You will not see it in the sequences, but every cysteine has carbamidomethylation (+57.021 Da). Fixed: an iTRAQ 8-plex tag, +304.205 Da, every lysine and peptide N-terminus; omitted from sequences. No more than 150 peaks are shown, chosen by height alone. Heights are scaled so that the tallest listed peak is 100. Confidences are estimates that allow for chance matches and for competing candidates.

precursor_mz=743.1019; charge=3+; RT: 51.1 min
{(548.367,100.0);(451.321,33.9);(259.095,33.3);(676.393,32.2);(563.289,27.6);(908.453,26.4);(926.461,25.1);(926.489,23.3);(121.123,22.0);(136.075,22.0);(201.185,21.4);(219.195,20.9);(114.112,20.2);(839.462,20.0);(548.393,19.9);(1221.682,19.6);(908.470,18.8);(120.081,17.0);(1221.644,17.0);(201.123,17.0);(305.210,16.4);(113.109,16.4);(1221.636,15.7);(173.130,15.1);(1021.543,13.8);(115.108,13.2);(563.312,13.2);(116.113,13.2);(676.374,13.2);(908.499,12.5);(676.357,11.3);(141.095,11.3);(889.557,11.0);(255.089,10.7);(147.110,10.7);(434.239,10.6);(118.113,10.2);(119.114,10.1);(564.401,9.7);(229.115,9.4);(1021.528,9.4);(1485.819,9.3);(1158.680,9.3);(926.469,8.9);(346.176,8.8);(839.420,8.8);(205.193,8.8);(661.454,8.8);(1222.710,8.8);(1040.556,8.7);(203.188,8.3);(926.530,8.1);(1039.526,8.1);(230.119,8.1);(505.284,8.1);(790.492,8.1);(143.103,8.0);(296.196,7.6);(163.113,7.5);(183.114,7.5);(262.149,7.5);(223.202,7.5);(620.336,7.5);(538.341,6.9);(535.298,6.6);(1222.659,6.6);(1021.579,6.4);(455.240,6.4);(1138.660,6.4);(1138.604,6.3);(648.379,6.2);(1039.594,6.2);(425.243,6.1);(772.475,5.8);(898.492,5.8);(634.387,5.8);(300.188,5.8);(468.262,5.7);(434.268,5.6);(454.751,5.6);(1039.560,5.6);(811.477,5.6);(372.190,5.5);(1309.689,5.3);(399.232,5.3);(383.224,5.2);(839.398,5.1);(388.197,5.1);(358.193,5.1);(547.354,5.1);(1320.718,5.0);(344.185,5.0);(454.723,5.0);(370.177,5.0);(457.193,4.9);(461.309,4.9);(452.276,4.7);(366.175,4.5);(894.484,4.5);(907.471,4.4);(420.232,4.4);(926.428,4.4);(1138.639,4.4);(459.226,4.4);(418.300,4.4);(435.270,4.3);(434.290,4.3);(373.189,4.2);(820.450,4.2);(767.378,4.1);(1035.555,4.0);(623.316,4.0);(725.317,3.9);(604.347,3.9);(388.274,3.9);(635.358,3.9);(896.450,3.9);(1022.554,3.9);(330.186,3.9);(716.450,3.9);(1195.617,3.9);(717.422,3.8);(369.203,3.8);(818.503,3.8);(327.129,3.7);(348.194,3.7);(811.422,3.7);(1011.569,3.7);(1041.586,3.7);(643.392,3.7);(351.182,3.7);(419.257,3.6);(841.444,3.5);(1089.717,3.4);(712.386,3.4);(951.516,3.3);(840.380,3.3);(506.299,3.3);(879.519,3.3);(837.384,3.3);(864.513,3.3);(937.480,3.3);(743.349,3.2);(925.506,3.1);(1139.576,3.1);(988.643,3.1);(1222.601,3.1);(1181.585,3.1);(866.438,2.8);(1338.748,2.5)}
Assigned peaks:
| m/z | ion |
|---|---|
| 451.321 | y1 +K |
| 548.367 | y2 +P |
| 661.454 | y3 +I |
| 790.492 | y4 +E |
| 889.557 | y5 +V |
| 988.643 | y6 +V |
| 563.289 | b2 +EE |
| 676.374 | b3 +L |
| 839.462 | b4 +Y |
| 926.469 | b5 +S |
| 1039.560 | b6 +L |
| 1138.639 | b7 +V |
| 1338.748 | b9 +TV |
| 434.290 | y1-NH3 |
| 772.475 | y4-H2O |
| 908.470 | b5-H2O |
| 1021.543 | b6-H2O |
| 1221.682 | b8-H2O |
| 1320.718 | b9-H2O |
| 535.298 | a2 |
| 648.379 | a3 |
| 300.188 | internal SLV |
| 136.075 | Imm-Y |
| 305.210 | tag ion |
| 113.109 | reporter |
| 114.112 | reporter |
| 115.108 | reporter |
| 116.113 | reporter |
| 118.113 | reporter |
| 119.114 | reporter |
| 121.123 | reporter |
| 1022.554 | b6-H2O isotope |
Peptide matches: {"EELYSLVTVVEIPK": "high"}
Elemental formula: C89[13C]14H171N21[15N]2O30 | Calculated monoisotopic mass: 2226.2973 Da | Mass error: -6.0 ppm | Intensity explained: 35% | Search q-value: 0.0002

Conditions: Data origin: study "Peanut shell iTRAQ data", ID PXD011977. The sample was sourced from Arachis hypogaea. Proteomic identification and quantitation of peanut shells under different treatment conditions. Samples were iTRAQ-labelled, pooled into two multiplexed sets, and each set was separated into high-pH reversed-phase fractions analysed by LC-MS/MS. Recorded for this sample: run type: fraction series; material: shell; extract: high-pH reversed-phase peptide fraction; itraq channels: mixed treatment conditions. Protein digestion was performed with trypsin. For these measurements the instrument was TripleTOF 5600.